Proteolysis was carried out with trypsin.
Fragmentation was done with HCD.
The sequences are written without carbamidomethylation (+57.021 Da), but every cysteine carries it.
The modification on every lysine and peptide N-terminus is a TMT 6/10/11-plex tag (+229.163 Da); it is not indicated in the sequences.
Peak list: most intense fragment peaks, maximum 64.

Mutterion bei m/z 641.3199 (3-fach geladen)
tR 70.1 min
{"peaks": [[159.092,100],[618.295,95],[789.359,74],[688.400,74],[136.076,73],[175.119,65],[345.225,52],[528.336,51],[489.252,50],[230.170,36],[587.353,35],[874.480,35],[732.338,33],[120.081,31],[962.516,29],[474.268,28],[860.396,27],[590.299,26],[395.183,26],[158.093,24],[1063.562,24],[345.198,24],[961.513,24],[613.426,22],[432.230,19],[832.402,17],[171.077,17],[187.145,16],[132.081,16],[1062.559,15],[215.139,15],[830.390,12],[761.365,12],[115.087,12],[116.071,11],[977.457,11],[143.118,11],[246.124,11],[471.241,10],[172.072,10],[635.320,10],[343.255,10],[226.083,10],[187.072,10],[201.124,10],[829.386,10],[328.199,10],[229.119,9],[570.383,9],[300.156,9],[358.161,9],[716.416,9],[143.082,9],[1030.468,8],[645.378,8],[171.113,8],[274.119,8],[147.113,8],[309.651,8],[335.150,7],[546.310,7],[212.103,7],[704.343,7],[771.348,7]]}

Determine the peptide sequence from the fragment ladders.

The precursor appears at m/z 641.3199 with charge 3+; its neutral mass is 1920.938 Da.

y ladder as read from the C-terminus, with water plus a proton (19.018) as the base:
y1 175.119: +156.101 = R
y3 345.225: +170.106 = a gap (could be A + V, or G + L/I, in either order)
y4 474.268: +129.043 = E
y5 587.353: +113.085 = L/I
y6 688.400: +101.047 = T
y7 874.480: +186.080 = W
y8 961.513: +87.033 = S
y9 1062.559: +101.046 = T
MH+ - last y ion: 859.39 = unidentified residues

b series, read from the N-terminus, starting from a proton (1.007):
b1 345.198: +344.191 = D with the terminal +229.16
b2 432.230: +87.032 = S
b3 489.252: +57.022 = G
b4 618.295: +129.043 = E
b5 732.338: +114.043 = N
b6 789.359: +57.021 = G
b7 860.396: +71.037 = A

Together the steps give DSGENGATSWTLE<170.106>R, with each open stretch written as its mass. L stands for leucine or isoleucine, which have the same mass.

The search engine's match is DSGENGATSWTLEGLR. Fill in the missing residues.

The gap of 170.106 is GL, calculated 170.106.
The peptide's calculated mass is 1920.938 Da.

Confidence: 0.99
Matched peaks: int GL-CO at 143.118, y1-NH3+ at 158.093, imm. W at 159.092, int GL at 171.113, int NG at 172.072, y1+ at 175.119, int GE at 187.072, int TL-CO at 187.145, int TL at 215.139, intact tag at 230.170, int SW-CO at 246.124, int SW at 274.119, int LEG at 300.156, y3-NH3+ at 328.199, b1+ at 345.198, y3+ at 345.225, b2+ at 432.230, b3-H2O+ at 471.241, y4+ at 474.268, b3+ at 489.252, y5+ at 587.353, a4+ at 590.299, b4+ at 618.295, prec-H2O+++ at 635.320, y6+ at 688.400, a5+ at 704.343, b5+ at 732.338, a6+ at 761.365, b6-H2O+ at 771.348, b6+ at 789.359, a7+ at 832.402, b7+ at 860.396, y7+ at 874.480, y8+ at 961.513, y8+ isotope at 962.516, b9-H2O+ at 1030.468, y9+ at 1062.559